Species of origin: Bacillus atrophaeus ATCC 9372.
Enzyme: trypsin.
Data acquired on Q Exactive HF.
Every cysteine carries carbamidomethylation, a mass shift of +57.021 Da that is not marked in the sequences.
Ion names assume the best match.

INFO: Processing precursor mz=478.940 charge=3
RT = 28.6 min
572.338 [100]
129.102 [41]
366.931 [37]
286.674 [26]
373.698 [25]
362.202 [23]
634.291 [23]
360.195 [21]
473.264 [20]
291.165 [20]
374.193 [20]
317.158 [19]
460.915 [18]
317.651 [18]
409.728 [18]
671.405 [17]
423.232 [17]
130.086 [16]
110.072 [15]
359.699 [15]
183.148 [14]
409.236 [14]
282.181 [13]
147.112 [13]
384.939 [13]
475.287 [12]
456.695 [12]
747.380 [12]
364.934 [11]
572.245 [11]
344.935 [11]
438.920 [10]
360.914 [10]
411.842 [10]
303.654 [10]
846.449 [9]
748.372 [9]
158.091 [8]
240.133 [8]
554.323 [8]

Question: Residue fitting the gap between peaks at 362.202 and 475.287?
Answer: The separation is 113.085, consistent with leucine or isoleucine (L/I) at residue mass 113.084.

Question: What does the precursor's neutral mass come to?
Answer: It is 1433.798 Da, since (m/z − 1.00728) × 3 gives that value.

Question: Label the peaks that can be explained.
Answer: 147.112 is y1 +K; 291.165 is y3 +SG; 362.202 is y4 +A; 475.287 is y5 +L; 572.338 is y6 +P; 286.674 is y6^2+; 671.405 is y7 +V; 129.102 is y1-H2O; 130.086 is y1-NH3; 554.323 is y6-H2O; 240.133 is b2-NH3; 634.291 is b5-NH3; 317.158 is b5-H2O^2+; 317.651 is b5-NH3^2+; 747.380 is b6-NH3; 373.698 is b6-H2O^2+; 374.193 is b6-NH3^2+; 846.449 is b7-NH3; 423.232 is b7-H2O^2+; 473.264 is precursor-NH3^3+; 282.181 is int PLA; 110.072 is Imm-H

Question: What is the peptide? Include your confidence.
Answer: QKQEHLVPLASGK
Probability correct: 99%